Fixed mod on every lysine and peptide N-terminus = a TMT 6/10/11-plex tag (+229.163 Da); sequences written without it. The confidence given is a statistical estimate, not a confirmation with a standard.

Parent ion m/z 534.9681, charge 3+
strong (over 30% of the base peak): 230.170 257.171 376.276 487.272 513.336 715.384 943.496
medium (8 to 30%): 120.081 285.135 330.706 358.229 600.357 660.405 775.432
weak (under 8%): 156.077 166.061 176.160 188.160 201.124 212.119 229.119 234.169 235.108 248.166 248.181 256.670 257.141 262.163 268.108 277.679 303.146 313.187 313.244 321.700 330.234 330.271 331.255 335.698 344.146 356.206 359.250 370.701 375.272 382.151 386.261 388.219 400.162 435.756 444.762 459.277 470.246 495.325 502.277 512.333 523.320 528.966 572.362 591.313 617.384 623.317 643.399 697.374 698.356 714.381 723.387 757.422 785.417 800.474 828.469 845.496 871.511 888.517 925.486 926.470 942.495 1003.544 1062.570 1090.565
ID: QELDIDFHK
Match confidence: 0.99
PTMs: only the fixed ones; Chemical formula: C67[13C]8H117N15[15N]2O21; Mass error: +0.4 ppm; Intensity explained: 90%; Bond coverage: 8 of 8; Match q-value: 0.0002; Observed mass: 1601.882 Da
Peak assignments:
ion	m/z
Imm-F	120.081
int LD-CO	201.124
int LD	229.119
whole tag	230.170
int FH-CO	257.141
y2 2+	257.171
int FH	285.135
a1	330.234
y3 2+	330.706
int DID	344.146
b1	358.229
y1-NH3	359.250
y1	376.276
y4 2+	388.219
int DFH	400.162
y5-H2O 2+	435.756
y5 2+	444.762
a2	459.277
b2-NH3	470.246
b2	487.272
y2-H2O	495.325
y6 2+	502.277
y2	513.336
p-H2O 3+	528.966
a3	572.362
b3	600.357
y3	660.405
b4-H2O	697.374
b4-NH3	698.356
b4	715.384
y4-H2O	757.422
y4	775.432
a5	800.474
b5	828.469
y5	888.517
b6-H2O	925.486
b6-NH3	926.470
b6	943.496
y6	1003.544
a7	1062.570
b7	1090.565

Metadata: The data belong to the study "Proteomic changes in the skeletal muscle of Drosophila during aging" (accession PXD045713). The sample was sourced from Drosophila melanogaster. The sample: run type: fraction series; strain: w1118; material: thorax (skeletal muscle), male; mixed conditions: age 1 week and 8 weeks; fraction: 13. Protease used: trypsin. Instrument: Orbitrap Fusion (fragmentation by HCD).